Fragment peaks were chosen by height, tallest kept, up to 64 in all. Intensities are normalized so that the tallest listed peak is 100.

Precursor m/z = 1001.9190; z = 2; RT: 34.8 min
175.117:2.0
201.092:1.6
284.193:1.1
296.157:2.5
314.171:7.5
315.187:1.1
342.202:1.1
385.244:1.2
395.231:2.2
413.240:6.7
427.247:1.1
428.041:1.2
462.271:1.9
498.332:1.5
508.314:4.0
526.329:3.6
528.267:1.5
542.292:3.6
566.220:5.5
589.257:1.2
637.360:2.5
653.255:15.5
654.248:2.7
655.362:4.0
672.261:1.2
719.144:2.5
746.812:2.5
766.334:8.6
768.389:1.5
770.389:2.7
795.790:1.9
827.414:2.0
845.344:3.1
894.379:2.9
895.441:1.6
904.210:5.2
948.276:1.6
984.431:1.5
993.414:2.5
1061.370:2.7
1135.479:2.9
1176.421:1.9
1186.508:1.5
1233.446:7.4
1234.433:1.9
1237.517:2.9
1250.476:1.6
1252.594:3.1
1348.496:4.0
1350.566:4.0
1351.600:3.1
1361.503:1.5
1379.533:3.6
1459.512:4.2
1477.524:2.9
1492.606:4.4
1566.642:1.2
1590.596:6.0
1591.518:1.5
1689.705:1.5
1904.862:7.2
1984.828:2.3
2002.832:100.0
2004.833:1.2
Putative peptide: EAIVLEDGDS[Phospho]GALSEM[Oxidation]DR
Assignment confidence: almost certain
Could also be: -
Mods: phosphorylation on S10 and oxidation on M16; Chemical formula: C77H128N21O37PS; Theoretical neutral mass: 2001.8238 Da; Error: -0.2 ppm; Backbone bonds with an ion: 11 of 17; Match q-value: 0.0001; Neutral mass: 2001.823 Da; Residues the ladder does not order: E1-I3, D9-A12, M16-D17
Annotated peaks:
y1 175.117
b3-H2O 296.157
b3 314.171
internal VLE 342.202
a4 385.244
b4-H2O 395.231
b4 413.240
b5-H2O 508.314
b5 526.329
y4 566.220
y5-CH4SO 589.257
b6-H2O 637.360
y5 653.255
b6 655.362
y14-H3PO4²⁺ 746.812
y6 766.334
b7 770.389
y14²⁺ 795.790
b8 827.414
y15²⁺ 845.344
p-NH3²⁺ 993.414
y11-H3PO4 1135.479
y10 1176.421
y11 1233.446
b12 1237.517
y12-H3PO4 1250.476
b13-H3PO4 1252.594
y12 1348.496
b13 1350.566
y13-H3PO4 1379.533
y13-H2O 1459.512
y13 1477.524
y14-H3PO4 1492.606
b15 1566.642
y14 1590.596
p 2002.832

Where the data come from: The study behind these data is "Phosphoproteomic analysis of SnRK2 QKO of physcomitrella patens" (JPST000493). The study looks for phosphoproteins that act downstream of SnRK2 protein kinases in abscisic acid (ABA) signalling in the moss Physcomitrella patens. Phosphoproteomes of a SnRK2 quadruple knockout mutant were measured by label-free LC-MS/MS, presumably alongside wild type. Conditions of this sample: organism: Physcomitrella patens. Digestion: trypsin. Instrument of acquisition: TripleTOF 5600.